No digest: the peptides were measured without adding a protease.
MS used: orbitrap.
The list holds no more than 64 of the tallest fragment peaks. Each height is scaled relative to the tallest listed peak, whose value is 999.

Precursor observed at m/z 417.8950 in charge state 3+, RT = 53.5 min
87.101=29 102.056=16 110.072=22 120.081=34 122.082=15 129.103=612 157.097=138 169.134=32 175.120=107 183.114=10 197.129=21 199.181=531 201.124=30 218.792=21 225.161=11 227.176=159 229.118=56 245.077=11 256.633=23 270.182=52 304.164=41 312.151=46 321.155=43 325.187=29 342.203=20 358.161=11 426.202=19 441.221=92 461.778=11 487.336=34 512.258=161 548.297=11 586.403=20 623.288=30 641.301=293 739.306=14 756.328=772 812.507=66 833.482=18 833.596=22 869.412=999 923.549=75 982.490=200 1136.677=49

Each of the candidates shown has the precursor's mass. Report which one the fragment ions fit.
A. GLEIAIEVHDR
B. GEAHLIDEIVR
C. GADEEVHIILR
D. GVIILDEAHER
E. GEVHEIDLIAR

D, i.e. GVIILDEAHER.

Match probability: 99%
Fragment annotation:
102.06 → Imm-E
110.07 → Imm-H
129.10 → a2
157.10 → b2
175.12 → y1
199.18 → int. II-CO
201.12 → int. LD-CO
227.18 → int. II
229.12 → int. LD
245.08 → int. DE
256.63 → y4++
270.18 → b3
304.16 → y2
312.15 → y5-H2O++
321.16 → y5++
342.20 → int. ILD
358.16 → int. LDE
426.20 → y7-H2O++
441.22 → y3
512.26 → y4
548.30 → y9++
623.29 → y5-H2O
641.30 → y5
739.31 → y6-NH3
756.33 → y6
869.41 → y7
982.49 → y8